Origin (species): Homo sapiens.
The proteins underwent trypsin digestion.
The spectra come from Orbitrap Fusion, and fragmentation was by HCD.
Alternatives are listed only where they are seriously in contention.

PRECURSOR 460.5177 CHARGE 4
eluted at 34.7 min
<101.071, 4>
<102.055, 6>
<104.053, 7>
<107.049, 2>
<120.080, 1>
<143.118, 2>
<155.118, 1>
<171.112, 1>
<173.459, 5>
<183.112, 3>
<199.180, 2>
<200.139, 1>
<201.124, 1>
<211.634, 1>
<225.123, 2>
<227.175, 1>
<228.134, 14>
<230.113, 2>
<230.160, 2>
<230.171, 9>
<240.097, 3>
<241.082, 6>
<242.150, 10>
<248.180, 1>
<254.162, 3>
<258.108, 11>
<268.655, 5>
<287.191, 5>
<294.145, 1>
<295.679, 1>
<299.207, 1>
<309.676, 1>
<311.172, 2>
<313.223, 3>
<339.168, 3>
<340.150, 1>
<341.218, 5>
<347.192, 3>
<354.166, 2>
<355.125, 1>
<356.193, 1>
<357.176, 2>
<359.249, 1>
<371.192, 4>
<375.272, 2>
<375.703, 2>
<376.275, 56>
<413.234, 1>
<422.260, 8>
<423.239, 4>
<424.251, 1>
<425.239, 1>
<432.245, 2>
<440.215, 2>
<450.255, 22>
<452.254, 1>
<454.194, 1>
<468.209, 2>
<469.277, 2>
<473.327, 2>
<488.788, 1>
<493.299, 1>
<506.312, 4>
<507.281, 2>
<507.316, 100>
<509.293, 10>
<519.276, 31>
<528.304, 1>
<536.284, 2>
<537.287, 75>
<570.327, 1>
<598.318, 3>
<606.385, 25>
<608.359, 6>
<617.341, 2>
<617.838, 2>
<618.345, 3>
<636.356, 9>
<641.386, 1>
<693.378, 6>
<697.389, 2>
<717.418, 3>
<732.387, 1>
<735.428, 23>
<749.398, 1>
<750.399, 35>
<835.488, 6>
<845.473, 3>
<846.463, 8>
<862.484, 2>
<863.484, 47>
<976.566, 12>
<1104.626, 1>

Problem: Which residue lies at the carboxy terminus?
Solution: Lysine, i.e. K.

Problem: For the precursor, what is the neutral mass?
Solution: Evaluating 4 × (m/z − 1.00728) gives 1838.042 Da.

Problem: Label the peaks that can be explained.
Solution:
101.071,Q immonium
102.055,E immonium
104.053,M immonium
143.118,internal-GL-CO
171.112,internal-GL
199.180,internal-LL-CO
227.175,internal-LL
228.134,internal-GGL
230.113,internal-QE-CO
230.171,cleaved tag
240.097,internal-QE-H2O
242.150,internal-LQ
254.162,y2++
258.108,internal-QE
287.191,b1+
339.168,internal-QEV-H2O
341.218,internal-GGLL
357.176,internal-QEV
359.249,y1-NH3+
371.192,internal-LQE
376.275,y1+
422.260,a2+
423.239,y5-H2O++
432.245,y5++
450.255,b2+
488.788,y6++
507.316,y2+
509.293,a3+
519.276,b3-H2O+
537.287,b3+
606.385,y3+
608.359,a4+
618.345,b4-H2O+
636.356,b4+
693.378,b5+
717.418,y4-H2O+
732.387,b6-H2O+
735.428,y4+
750.399,b6+
835.488,a7+
845.473,b7-H2O+
846.463,y5-NH3+
863.484,b7+
976.566,b8+
1104.626,b9+

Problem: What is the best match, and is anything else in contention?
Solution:
1. (tmt)-GYSVGGLLQEVMK(tmt), almost certain

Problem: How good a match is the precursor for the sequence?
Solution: Theory gives m/z 460.5167; the error is then +2.1 ppm.